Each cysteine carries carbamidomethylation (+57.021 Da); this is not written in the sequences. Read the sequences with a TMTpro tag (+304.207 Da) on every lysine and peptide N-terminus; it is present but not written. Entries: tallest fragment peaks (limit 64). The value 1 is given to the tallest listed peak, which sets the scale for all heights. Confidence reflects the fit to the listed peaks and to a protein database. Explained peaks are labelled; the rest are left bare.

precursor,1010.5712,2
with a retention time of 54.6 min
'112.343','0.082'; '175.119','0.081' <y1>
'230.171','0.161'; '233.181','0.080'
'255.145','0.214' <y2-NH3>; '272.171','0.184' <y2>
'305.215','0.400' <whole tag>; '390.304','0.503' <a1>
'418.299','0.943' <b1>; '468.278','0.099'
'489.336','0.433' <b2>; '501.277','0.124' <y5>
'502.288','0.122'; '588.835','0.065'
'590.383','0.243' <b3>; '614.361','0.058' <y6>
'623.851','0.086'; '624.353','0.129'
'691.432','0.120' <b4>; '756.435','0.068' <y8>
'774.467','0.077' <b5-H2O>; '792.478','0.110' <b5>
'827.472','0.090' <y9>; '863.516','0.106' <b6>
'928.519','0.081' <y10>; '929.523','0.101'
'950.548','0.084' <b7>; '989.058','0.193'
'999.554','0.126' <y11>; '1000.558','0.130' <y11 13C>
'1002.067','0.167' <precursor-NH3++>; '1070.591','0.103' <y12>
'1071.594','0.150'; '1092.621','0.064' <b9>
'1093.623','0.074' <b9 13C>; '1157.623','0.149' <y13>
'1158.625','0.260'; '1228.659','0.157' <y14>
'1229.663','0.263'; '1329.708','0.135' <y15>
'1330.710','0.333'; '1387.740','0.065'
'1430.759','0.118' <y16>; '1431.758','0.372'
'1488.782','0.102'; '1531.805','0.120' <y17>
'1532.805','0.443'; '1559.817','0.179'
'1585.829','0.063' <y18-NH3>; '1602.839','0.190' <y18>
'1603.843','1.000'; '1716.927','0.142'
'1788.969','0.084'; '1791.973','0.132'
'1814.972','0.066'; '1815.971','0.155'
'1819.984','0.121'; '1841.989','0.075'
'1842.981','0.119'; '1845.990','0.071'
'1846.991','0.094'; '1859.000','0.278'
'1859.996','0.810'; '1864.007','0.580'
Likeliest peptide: IATTTASAATAAAIGATPR - almost certain
Mods: only the fixed ones
Chemical formula: C80[13C]7H151N23[15N]2O29
Calculated mass: 2019.1285 Da
Explained intensity: 44%
Bonds covered: 15 of 18
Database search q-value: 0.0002
Protein: Nuclear mitotic apparatus protein 1 (NUMA1, Q14980)
Position in protein: 2090-2108
Organism: Homo sapiens

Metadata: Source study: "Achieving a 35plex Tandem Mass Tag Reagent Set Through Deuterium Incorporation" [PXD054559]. Source species: Homo sapiens. Sample details: material: cells. For digestion, trypsin was used. Fragmentation | HCD.